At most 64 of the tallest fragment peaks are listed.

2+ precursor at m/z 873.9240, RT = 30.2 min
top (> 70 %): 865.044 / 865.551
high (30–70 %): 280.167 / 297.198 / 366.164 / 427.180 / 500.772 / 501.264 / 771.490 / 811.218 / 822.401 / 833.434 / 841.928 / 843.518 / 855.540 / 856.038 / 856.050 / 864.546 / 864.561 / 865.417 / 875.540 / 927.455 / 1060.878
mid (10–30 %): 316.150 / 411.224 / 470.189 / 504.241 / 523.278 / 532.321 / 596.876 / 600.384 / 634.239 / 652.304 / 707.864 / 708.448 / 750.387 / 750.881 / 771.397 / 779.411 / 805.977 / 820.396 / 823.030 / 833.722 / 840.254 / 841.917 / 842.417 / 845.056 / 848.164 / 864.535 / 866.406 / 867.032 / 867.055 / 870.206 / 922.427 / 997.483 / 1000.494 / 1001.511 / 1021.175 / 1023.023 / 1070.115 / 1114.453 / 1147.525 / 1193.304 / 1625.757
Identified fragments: 366.164 y3, 750.387 y6, 500.772 y8++, 779.411 y13++, 634.239 b5, 997.483 b8, 820.396 b7-CH4SO, 865.417 prec-NH3++
First choice: (ac)-M(ox)EDVTLHIVERPYS, 90%
Mods: acetylation on the N-terminus and oxidation on M1; Molecular formula: C76H119N19O26S; Theoretical neutral mass: 1745.8294 Da; Mass error: +2.3 ppm; Matched intensity: 11%; Bonds covered: 5 of 13; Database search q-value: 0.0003; Taxon: Mus musculus; Observed mass: 1745.833 Da

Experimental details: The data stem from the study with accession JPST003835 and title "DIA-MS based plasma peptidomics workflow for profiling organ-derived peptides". This sample is of Mus musculus origin. Experimental condition: material: muscle; extract: endogenous peptide extract. Measurement was carried out with no protease digestion. Instrument | timsTOF HT.